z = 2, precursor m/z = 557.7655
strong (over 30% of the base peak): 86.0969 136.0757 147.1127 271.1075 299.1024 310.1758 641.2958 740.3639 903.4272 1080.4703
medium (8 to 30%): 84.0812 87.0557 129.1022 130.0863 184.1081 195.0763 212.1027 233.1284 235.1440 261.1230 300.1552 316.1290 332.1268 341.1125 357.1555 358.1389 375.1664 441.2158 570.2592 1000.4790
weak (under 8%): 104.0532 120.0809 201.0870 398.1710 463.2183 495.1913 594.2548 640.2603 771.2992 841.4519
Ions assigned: y1 (147.1127), y2 (310.1758), y3 (441.2158), y4 (570.2592), y5 (641.2958), y6 (740.3639), y7 (903.4272), y8 (1000.4790), b2 (212.1027), b3 (375.1664), y1-H2O (129.1022), y1-NH3 (130.0863), b2-NH3 (195.0763), b3-H2O (357.1555), b3-NH3 (358.1389), a1 (87.0557), a2 (184.1081), internal AE (201.0870), internal PY-CO (233.1284), internal PY (261.1230), internal VAE (300.1552), internal AEM (332.1268), internal YVAE (463.2183), internal AEMY (495.1913), immonium K-NH3 (84.0812), immonium M (104.0532), immonium Y (136.0757)
Leading candidate: NPYVAEMYK - almost certain, 99%
PTMs: none
Precursor mass error: -0.0 ppm
Neutral mass: 1113.516 Da
Stretches of unproven order: none

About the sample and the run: Source species: Nitrososphaera viennensis EN76. The study characterises the membrane protein complexes of the ammonia-oxidizing archaeon Nitrososphaera viennensis to determine the subunit composition of the ammonia monooxygenase (AMO) complex. Membrane proteins from bioreactor-grown cells were separated by blue native PAGE, and gel bands were analysed by proteomics. The main AMO band was further resolved by SDS-Tricine-PAGE, and an AmoC band was digested with trypsin, chymotrypsin or GluC to distinguish AmoC homologs. Experimental condition: strain: EN76; material: membrane fraction; medium: freshwater medium with ammonium chloride and pyruvate; setting: continuous bioreactor culture; extract: n-dodecyl-beta-D-maltoside solubilised membrane proteins, gel bands. Protease: trypsin. The peptides were measured on Q Exactive HF. Multiply charged fragments may be listed at their singly charged m/z, since the data were charge-deconvoluted.